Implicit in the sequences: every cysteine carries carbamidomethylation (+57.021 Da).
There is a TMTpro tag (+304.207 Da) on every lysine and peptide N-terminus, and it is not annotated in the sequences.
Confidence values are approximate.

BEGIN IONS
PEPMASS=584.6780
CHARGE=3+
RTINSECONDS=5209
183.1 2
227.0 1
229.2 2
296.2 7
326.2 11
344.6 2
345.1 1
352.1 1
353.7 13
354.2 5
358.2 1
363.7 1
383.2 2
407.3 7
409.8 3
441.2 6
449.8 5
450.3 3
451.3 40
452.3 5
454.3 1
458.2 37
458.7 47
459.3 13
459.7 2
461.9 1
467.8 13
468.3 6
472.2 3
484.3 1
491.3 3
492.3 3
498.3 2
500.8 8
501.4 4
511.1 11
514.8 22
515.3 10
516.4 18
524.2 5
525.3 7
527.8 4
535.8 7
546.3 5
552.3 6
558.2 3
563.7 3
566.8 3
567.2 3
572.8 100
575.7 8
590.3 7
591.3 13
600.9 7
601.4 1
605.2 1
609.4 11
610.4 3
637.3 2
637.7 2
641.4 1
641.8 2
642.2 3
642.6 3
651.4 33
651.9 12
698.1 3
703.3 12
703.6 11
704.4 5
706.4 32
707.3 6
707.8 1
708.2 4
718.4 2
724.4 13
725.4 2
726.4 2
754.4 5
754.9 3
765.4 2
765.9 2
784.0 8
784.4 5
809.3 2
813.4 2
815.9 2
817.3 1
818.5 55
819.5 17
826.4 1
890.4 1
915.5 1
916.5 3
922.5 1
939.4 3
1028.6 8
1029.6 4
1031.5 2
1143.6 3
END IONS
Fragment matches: y1 (451.3), y1 isotope (452.3), b5^2 (458.7), y6^2 (467.8), b1 (491.3), b6^2 (514.8), y7-18^2 (516.4), y7^2 (525.3), y2 (552.3), b7^2 (572.8), b2 (590.3), y3-18 (591.3), b8^2 (600.9), y3 (609.4), y3 isotope (610.4), b9^2 (651.4), b3 (703.6), y4-18 (706.4), y4 (724.4), y4 isotope (725.4), b4 (818.5), b4 isotope (819.5), b5 (915.5), y6-18 (916.5), b6 (1028.6), b6 isotope (1029.6), b7 (1143.6)
Call: WVIDPIDGTK
Reliability: very strong
Close rivals: none found
Modifications: only the fixed ones; Molecular formula: C69[13C]14H132N14[15N]4O22; Precursor error: +0.4 ppm; Intensity explained: 60%; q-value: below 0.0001; Precursor neutral mass: 1751.012 Da; Residues the ladder does not order: none

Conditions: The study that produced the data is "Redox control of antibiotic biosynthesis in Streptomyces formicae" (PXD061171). The biological source of the sample is Streptomyces formicae. Conditions of this sample: material: whole-cell biomass; medium: SFM agar; time: 5 days growth. Digestion enzyme: trypsin. Instrument used: Orbitrap Eclipse. Fragmentation used: CID. MS2 resolution: low (0.5 m/z tolerance).